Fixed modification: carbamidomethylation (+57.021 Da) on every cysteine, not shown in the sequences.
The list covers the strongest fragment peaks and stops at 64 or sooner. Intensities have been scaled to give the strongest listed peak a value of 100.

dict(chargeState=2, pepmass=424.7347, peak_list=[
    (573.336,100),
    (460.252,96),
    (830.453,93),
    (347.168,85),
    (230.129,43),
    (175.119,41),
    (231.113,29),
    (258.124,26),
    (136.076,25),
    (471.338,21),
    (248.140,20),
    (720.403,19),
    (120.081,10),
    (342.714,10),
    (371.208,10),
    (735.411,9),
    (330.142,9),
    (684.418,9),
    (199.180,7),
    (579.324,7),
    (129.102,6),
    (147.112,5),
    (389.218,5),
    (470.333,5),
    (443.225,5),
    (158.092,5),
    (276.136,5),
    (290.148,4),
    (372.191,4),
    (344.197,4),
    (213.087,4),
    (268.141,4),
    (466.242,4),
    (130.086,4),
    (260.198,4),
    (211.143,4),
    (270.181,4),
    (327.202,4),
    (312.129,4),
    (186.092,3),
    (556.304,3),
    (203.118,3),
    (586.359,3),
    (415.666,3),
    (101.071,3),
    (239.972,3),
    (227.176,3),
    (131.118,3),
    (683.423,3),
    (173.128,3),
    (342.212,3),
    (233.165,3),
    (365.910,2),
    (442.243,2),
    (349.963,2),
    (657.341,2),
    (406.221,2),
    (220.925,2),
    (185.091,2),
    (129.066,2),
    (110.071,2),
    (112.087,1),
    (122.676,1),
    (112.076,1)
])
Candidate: QFLLGDR (confidence 99%)
Modifications: none | Formula: C38H61N11O11 | Monoisotopic mass: 847.4552 Da | Cleavages seen: 6 of 6 | Neutral mass: 847.455 Da | Residues the ladder does not order: none
Identified fragments:
ion	m/z
a1	101.071
imm R-NH3	112.087
imm F	120.081
y1-NH3	158.092
y1	175.119
int. LL-CO	199.180
int. LL	227.176
a2	248.140
b2-H2O	258.124
b2	276.136
y2	290.148
y3-NH3	330.142
y3	347.168
b3-H2O	371.208
b3-NH3	372.191
b3	389.218
y4-H2O	442.243
y4-NH3	443.225
y4	460.252
y5-NH3	556.304
y5	573.336
y6	720.403

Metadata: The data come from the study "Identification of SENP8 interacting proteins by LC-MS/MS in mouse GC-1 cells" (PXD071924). Sample source (organism): Mus musculus. Sample details: strain: GC-1 spermatogonial cell line; material: cell lysate; genotype: Flag-SENP8 overexpression; extract: anti-Flag immunoprecipitation, in-gel digest. Peptides were produced with trypsin as the protease. Data were collected on Orbitrap Fusion Lumos. Where isotope peaks gave a fragment's charge, it was converted to its singly charged m/z.